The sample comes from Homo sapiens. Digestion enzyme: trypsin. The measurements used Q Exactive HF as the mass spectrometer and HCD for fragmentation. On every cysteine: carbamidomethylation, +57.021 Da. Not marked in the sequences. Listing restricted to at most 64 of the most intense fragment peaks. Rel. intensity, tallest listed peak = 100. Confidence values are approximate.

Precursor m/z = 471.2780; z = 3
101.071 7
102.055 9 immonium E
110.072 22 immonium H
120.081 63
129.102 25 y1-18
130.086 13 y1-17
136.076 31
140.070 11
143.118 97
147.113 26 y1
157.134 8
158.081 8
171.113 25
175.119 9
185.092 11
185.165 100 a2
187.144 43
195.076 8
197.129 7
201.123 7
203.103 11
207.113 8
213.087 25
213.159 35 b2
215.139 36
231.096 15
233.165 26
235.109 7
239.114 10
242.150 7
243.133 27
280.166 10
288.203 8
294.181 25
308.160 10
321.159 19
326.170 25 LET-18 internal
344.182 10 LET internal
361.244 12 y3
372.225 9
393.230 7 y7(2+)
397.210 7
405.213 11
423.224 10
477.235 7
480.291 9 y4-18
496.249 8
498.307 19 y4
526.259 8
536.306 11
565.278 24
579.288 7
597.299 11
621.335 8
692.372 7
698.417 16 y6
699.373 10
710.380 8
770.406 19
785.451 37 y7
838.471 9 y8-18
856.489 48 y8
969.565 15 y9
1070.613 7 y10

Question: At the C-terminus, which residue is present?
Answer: K = lysine.

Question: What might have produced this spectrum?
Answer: VLETLASSLHTLK, near certain, 99%